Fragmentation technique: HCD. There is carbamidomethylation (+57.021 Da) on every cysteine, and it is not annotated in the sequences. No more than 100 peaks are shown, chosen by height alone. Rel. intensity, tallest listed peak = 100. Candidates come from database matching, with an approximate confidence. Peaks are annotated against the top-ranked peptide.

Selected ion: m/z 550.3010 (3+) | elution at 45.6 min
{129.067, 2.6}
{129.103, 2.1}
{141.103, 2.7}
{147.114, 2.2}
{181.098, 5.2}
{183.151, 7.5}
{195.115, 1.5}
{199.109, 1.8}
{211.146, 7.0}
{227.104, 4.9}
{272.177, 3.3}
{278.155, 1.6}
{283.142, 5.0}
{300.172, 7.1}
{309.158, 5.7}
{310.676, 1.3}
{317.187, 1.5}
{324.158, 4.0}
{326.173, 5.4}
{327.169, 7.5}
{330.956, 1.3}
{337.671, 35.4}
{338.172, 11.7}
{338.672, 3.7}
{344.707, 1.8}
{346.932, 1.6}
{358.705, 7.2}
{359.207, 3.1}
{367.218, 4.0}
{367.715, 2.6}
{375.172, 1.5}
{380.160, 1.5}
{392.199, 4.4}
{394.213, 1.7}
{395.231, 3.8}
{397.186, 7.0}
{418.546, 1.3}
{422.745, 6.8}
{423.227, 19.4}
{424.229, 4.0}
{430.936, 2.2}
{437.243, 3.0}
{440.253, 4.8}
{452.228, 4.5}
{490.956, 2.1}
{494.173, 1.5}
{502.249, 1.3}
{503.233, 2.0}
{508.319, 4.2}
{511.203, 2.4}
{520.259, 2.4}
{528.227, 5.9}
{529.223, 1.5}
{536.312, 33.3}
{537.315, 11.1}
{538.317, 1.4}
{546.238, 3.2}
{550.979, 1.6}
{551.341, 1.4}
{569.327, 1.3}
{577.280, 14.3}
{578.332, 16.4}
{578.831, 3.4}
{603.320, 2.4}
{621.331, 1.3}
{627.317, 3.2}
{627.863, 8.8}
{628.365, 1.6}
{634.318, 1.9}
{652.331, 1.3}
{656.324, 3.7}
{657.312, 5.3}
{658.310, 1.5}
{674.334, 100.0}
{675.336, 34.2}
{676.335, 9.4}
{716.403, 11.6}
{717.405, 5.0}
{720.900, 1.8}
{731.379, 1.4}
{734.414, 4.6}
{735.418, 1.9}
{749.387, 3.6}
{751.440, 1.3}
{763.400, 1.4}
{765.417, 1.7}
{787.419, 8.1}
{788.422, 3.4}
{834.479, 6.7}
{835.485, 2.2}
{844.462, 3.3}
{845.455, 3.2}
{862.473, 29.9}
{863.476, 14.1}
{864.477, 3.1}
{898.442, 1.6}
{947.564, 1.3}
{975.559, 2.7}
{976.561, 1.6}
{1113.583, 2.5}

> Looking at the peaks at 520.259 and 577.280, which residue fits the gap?
With a residue mass of 57.021, glycine (G) matches the gap of 57.021.

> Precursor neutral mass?
1647.881 Da. Working: subtract the proton mass 1.00728 from the m/z, then multiply by 3.

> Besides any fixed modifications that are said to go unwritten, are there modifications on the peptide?
Modifications to report: none.

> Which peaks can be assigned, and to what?
- y1, 147.11
- y2, 278.16
- y3, 392.20
- y4, 520.26
- y5, 577.28
- y6, 674.33
- y6^2, 337.67
- y7, 787.42
- y7^2, 394.21
- y10, 1113.58
- b2, 211.15
- b4, 437.24
- b5, 536.31
- b7, 734.41
- b8, 862.47
- b9, 975.56
- y1-H2O, 129.10
- y3-NH3, 375.17
- y4-H2O, 502.25
- y4-NH3, 503.23
- y6-NH3, 657.31
- b7-H2O, 716.40
- b8-H2O, 844.46
- a2, 183.15
- a5, 508.32
- a8, 834.48
- a9, 947.56
- int. PT-H2O, 181.10
- int. PP, 195.12
- int. PT, 199.11
- int. PE, 227.10
- int. PGQ, 283.14
- int. PTQ-H2O, 309.16
- int. PPE, 324.16
- int. PEV, 326.17
- int. PTQ, 327.17
- int. PGQN, 397.19
- int. PPEV, 423.23
- int. PTQL, 440.25
- int. PGQNM, 528.23
- int. PPEVPT, 621.33
- int. PEVPTQ, 652.33
- y6^2 M+1, 338.17
- y6^2 M+2, 338.67
- int. PPEV M+1, 424.23
- b5 M+1, 537.32
- b5 M+2, 538.32
- y6-NH3 M+1, 658.31
- y6 M+1, 675.34
- y6 M+2, 676.34
- b7-H2O M+1, 717.41
- b7 M+1, 735.42
- y7 M+1, 788.42
- a8 M+1, 835.49
- b8 M+1, 863.48
- b8 M+2, 864.48
- b9 M+1, 976.56

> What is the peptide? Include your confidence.
  LPPEVPTQLPGQNMK, 0.99

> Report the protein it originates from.
6-phosphofructo-2-kinase/fructose-2,6-bisphosphatase 3 (PFKFB3, Q16875), residues 494 to 508.

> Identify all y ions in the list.
y1, y2, y3, y4, y5, y6, y7 and y10.

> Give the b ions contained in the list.
b2, b4, b5, b7, b8 and b9.